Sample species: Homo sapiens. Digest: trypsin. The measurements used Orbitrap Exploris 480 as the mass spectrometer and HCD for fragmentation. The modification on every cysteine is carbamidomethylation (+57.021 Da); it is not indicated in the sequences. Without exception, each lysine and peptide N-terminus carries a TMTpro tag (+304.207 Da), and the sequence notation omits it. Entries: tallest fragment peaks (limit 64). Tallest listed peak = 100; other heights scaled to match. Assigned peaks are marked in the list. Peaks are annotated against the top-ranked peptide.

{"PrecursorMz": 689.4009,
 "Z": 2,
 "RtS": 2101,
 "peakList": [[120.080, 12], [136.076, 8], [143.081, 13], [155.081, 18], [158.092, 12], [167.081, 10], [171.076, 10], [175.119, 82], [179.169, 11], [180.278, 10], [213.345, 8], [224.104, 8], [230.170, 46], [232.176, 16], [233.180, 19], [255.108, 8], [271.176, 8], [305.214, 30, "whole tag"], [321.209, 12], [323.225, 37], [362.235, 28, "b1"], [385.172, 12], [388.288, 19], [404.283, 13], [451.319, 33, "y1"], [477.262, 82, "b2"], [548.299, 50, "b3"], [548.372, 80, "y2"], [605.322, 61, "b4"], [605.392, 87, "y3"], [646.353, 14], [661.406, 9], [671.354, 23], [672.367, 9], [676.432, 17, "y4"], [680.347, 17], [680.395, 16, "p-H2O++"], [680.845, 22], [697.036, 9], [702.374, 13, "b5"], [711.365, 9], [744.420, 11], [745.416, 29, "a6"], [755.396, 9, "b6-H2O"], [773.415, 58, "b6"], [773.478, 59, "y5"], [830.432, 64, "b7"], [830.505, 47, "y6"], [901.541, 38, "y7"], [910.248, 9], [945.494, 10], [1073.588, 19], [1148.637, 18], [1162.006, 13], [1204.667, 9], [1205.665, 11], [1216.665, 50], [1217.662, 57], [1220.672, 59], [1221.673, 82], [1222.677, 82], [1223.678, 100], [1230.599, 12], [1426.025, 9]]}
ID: GDAGPAGPK
Probability correct: 99%
Calculated mass: 1376.7909 Da | Mass error: -2.7 ppm | Intensity explained: 43% | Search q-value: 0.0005 | Protein match: Collagen alpha-1(I) chain (COL1A1, P02452) | Residues: 278-286 | Species: Homo sapiens | Order not shown by the fragments: none